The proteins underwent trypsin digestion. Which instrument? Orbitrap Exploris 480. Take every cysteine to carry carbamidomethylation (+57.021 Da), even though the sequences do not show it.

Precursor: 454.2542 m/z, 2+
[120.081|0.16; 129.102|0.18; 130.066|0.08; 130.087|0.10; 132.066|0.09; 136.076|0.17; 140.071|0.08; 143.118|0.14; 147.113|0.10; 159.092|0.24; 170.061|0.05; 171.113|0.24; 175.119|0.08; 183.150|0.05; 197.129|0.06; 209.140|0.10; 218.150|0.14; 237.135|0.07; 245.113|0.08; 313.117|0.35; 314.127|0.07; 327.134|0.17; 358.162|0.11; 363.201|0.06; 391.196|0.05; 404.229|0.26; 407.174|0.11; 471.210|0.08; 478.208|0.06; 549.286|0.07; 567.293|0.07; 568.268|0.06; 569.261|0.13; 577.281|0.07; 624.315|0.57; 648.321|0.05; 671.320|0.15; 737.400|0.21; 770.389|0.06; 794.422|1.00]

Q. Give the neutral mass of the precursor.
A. 906.494 Da, i.e. (m/z − 1.00728) × 2.

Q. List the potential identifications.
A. IGIGYWAK
Confidence in the match: confident

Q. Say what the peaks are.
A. 129.10 is y_1-H2O | 130.09 is y_1-NH3 | 136.08 is Imm-Y | 143.12 is a_2 | 147.11 is y_1 | 159.09 is Imm-W | 171.11 is b_2 | 218.15 is y_2 | 391.20 is int. GIGY | 404.23 is y_3 | 407.17 is int. GYW | 478.21 is int. GYWA | 549.29 is y_4-H2O | 567.29 is y_4 | 624.32 is y_5 | 737.40 is y_6 | 794.42 is y_7

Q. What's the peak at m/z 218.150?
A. The identity of the m/z 218.150 peak is y_2: the last 2 residues (AK), charge 1+.

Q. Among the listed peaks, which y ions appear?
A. y1, y2, y3, y4, y5, y6 and y7.